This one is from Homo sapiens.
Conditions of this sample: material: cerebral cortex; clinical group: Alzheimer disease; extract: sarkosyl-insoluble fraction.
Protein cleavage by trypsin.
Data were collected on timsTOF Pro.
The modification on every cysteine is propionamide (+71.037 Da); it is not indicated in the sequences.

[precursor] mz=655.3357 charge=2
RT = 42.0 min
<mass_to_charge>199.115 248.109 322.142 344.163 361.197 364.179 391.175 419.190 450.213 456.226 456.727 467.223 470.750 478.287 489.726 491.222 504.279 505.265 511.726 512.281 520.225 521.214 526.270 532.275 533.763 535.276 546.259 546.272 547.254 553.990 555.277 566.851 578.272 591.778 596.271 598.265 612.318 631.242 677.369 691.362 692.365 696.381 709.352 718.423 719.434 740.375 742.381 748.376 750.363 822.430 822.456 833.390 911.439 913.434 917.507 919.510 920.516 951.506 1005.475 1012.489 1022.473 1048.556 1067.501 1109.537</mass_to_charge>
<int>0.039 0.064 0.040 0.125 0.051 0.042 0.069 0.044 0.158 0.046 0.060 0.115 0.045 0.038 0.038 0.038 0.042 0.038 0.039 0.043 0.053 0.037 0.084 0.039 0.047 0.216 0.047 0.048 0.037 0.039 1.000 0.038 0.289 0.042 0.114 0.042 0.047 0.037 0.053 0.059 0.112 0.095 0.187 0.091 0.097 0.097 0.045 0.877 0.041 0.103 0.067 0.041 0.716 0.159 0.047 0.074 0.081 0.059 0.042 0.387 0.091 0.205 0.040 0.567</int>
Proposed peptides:
1. SIPTYGLQCTR (prob. 99%)
PTMs: only the fixed ones | Elemental formula: C56H92N16O18S | Intensity explained: 54% | Bond coverage: 7 of 10 | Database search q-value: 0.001 | Observed mass: 1308.657 Da | Order not fixed by the main ion series: S1-I2, C9-R11
Interpreted peaks:
322.142 int(TYG)
419.190 int(PTYG)
450.213 y3
456.226 y7²⁺
532.275 int(PTYGL)
546.272 y9-H2O²⁺
555.277 y9²⁺
578.272 y4
691.362 y5
748.376 y6
911.439 y7
1012.489 y8
1109.537 y9